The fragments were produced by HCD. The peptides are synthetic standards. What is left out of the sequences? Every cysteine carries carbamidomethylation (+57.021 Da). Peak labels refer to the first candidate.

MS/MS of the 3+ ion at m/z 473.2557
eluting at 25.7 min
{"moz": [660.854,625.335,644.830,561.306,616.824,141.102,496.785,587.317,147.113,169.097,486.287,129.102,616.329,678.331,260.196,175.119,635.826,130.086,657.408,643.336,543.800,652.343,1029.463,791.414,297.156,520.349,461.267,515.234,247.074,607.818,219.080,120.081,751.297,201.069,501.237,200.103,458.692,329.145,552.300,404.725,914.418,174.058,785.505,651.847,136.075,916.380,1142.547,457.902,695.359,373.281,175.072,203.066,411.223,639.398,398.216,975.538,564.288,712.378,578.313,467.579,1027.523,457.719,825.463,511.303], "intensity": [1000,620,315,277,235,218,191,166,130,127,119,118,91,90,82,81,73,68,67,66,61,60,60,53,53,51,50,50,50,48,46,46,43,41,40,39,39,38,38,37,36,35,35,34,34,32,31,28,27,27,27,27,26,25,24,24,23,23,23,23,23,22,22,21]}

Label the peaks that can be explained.
y1 +R 175.12; y5 695.36; y6 2+ +I 404.73; y7 2+ +L 461.27; y8 2+ +A 496.79; y9 2+ +E 561.31; y10 2+ +Q 625.34; y11 2+ +A 660.85; b2 +PA 169.10; b3 +Q 297.16; y4-NH3 564.29; y5-NH3 678.33; y6-NH3 791.41; y8-NH3 975.54; y9-H2O 2+ 552.30; y10-H2O 2+ 616.33; y10-NH3 2+ 616.82; y11-H2O 2+ 651.85; y11-NH3 2+ 652.34; a2 141.10; prec-NH3 3+ 467.58; internal AQ 200.10; internal AQE 329.15; Imm-Y 136.08

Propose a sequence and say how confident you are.
PAQEALINYSRR
How sure: very high, 99%

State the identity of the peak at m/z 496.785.
m/z 496.785 is labelled y8 2+, which refers to the last 8 residues (ALINYSRR), charge 2+.

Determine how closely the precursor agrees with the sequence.
Compared with the calculated m/z (473.2564), the error amounts to -1.5 ppm.

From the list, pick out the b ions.
b2 and b3.